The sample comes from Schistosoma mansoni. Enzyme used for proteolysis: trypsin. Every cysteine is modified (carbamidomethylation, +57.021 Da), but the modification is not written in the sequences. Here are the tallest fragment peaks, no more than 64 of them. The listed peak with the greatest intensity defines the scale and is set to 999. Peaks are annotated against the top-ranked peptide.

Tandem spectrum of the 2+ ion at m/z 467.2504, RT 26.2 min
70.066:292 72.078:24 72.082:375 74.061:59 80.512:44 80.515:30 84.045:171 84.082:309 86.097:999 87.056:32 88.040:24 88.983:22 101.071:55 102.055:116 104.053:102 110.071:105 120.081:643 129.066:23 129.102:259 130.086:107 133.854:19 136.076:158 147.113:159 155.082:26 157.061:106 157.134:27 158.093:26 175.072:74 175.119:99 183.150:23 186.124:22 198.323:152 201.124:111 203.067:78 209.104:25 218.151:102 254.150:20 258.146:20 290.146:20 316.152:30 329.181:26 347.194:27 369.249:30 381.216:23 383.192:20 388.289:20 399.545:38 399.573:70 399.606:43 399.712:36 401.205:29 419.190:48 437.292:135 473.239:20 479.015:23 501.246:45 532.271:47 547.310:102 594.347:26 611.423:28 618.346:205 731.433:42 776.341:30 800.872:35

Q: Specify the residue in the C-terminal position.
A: That is lysine (K).

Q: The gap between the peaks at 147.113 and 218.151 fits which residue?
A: Gap of 71.038 observed, consistent with residue mass 71.037 for alanine (A).

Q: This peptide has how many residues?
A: Length: 9 residues.

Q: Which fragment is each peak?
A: {"y1": 147.113, "y2": 218.151, "y3": 347.194, "y5": 547.310, "y6": 618.346, "y7": 731.433, "b2": 203.067, "b3": 316.152, "y1-H2O": 129.102, "y1-NH3": 130.086, "y2-NH3": 201.124, "y3-H2O": 329.181, "a2": 175.072, "int. DLAT": 401.205, "imm(V)": 72.082, "imm(T)": 74.061, "imm(E-H2O)": 84.045, "imm(K-NH3)": 84.082, "imm(L/I)": 86.097, "imm(D)": 88.040, "imm(E)": 102.055}

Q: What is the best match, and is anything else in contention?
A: {"SDLATVEAK": "almost certain, 99%"}